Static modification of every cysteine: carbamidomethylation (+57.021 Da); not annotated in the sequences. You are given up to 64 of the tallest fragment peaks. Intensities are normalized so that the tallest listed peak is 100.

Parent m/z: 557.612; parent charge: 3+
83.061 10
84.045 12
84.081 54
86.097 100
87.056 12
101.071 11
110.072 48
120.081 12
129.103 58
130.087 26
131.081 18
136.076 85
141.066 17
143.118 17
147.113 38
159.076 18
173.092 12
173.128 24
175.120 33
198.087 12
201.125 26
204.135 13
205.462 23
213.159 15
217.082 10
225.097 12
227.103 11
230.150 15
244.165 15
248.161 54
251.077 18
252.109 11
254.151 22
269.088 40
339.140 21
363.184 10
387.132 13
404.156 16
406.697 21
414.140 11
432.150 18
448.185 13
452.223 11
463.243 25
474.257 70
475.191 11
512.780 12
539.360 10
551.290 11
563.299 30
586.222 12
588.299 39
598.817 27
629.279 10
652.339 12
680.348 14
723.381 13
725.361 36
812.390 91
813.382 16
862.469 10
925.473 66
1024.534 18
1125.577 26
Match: AS[-18.0106]GNYATVISHNPETK - 75%
Matched peaks: 86.097 is L/I immonium; 812.390 is y7; 136.076 is Y immonium; 474.257 is y4; 925.473 is y8; 129.103 is y1-H2O; 84.081 is K-NH3 immonium; 248.161 is y2; 110.072 is H immonium; 588.299 is y5; 147.113 is y1; 725.361 is y6; 563.299 is y10 2+; 598.817 is y11 2+; 201.125 is TV internal; 1125.577 is y10; 130.087 is y1-NH3; 463.243 is y8 2+; 173.128 is TV-CO internal; 339.140 is SHN internal; 406.697 is y7 2+; 1024.534 is y9; 141.066 is b2; 404.156 is S[-18.0106]GNY internal; 230.150 is y2-H2O; 213.159 is VI internal; 680.348 is y12 2+; 198.087 is b3; 173.092 is AT internal; 87.056 is N immonium; 84.045 is E-H2O immonium; 225.097 is SH internal; 512.780 is y9 2+; 475.191 is b5; 227.103 is PE internal; 252.109 is HN internal; 452.223 is ISHN internal; 363.184 is y6 2+

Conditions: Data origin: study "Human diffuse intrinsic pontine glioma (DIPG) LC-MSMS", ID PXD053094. The material is from Homo sapiens. The sample: material: anti-Flag immunoprecipitate from whole-cell lysate; extract: Flag affinity pull-down, SDS-PAGE gel bands. The peptides result from digestion with trypsin. Peptides were fragmented with HCD and the spectra were recorded on Q Exactive HF.